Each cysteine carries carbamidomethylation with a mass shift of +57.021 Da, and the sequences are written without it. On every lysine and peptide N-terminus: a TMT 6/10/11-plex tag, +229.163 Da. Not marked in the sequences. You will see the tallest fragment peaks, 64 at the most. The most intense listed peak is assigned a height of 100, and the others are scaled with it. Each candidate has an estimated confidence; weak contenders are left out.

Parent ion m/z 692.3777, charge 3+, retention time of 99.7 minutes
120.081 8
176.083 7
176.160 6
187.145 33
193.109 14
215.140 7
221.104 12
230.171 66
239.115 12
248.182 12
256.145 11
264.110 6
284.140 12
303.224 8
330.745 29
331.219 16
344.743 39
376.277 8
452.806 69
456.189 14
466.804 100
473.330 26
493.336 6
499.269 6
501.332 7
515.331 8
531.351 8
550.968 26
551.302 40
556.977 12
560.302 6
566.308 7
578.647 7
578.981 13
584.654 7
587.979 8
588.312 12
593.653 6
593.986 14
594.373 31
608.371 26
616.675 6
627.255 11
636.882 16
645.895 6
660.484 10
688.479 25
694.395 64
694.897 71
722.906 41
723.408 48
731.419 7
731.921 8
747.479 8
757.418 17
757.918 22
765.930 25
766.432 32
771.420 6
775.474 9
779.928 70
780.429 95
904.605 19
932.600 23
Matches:
1. TKPFPWGDGNHTLF (prob. 99%)
Modifications: only the fixed ones; Calculated monoisotopic mass: 2074.1042 Da; Intensity explained: 56%; From protein: Cytochrome c oxidase subunit 6A1, mitochondrial (Cox6a1, P43024); Residues: 83-96
Fragment annotation: immonium F = 120.081, cleaved tag = 230.171, a1 = 303.224, b1 = 331.219, b2++ = 344.743, PWGD internal = 456.189, b4++ = 466.804, y4-H2O = 499.269, b5++ = 515.331, b6++ = 608.371, PWGDGN internal = 627.255, b7++ = 636.882, a2 = 660.484, b2 = 688.479, b8++ = 694.395, b8++ isotope = 694.897, b9++ = 722.906, b9++ isotope = 723.408, b10-NH3++ = 771.420, b10++ = 779.928, b10++ isotope = 780.429, a4 = 904.605, b4 = 932.600

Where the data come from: Sample from Mus musculus. The sample: material: spinal cord, Triton X-100 insoluble fraction; extract: 0.5% Triton X-100 insoluble fraction. Proteins were proteolysed with trypsin. Acquired on Orbitrap Fusion Lumos.